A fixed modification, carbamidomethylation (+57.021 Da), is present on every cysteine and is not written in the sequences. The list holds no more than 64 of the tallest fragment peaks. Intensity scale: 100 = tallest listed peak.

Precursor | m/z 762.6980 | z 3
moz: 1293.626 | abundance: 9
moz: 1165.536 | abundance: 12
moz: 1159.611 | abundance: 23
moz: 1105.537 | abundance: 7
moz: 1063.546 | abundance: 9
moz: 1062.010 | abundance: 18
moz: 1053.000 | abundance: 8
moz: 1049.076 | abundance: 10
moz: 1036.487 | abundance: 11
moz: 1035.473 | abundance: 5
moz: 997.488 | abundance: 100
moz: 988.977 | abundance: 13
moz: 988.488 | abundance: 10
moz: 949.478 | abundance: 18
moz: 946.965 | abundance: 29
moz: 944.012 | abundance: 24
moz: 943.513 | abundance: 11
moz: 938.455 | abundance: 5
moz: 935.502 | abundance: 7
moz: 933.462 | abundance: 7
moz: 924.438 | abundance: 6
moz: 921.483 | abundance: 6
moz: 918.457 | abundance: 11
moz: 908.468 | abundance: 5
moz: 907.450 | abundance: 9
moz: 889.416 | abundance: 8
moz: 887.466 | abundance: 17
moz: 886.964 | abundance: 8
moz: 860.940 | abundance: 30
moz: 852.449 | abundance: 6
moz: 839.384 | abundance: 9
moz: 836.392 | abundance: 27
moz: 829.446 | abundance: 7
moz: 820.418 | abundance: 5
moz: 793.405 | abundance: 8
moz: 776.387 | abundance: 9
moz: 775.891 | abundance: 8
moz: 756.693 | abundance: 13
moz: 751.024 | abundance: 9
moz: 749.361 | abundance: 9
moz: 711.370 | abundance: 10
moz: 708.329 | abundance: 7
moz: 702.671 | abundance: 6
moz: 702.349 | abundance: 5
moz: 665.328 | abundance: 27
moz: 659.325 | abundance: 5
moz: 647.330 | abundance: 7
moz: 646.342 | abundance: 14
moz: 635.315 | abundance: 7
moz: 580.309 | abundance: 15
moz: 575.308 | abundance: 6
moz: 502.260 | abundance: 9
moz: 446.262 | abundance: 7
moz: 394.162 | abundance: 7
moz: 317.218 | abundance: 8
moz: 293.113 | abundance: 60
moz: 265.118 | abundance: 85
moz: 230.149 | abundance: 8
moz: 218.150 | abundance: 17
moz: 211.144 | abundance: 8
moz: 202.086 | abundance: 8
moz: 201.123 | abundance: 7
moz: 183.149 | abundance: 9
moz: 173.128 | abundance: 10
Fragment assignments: y18++ = 997.488, a2+ = 265.118, b2+ = 293.113, y15++ = 860.940, y17++ = 946.965, y18+++ = 665.328, y19++ = 1062.010, y2+ = 218.150, y6+ = 646.342, y18-NH3++ = 988.977, parent-H2O+++ = 756.693, y10+ = 1165.536, y9+ = 1036.487, y16++ = 918.457, y12++ = 711.370, y18-H2O++ = 988.488, y8+ = 907.450, y7-NH3+ = 776.387, y11+ = 1293.626, y3+ = 317.218, y13++ = 775.891, y7+ = 793.405, y19-H2O++ = 1053.000, b3+ = 394.162, y2-NH3+ = 201.123, y4+ = 446.262, y5+ = 575.308, y17-NH3++ = 938.455
Match: YETGDGIEKKEENFAEEVAK
Chance of being right: 50%
Lower-ranked matches: YETGDGLEKKEENFAEEVAK, probability 50%

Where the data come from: Digestion protease: trypsin.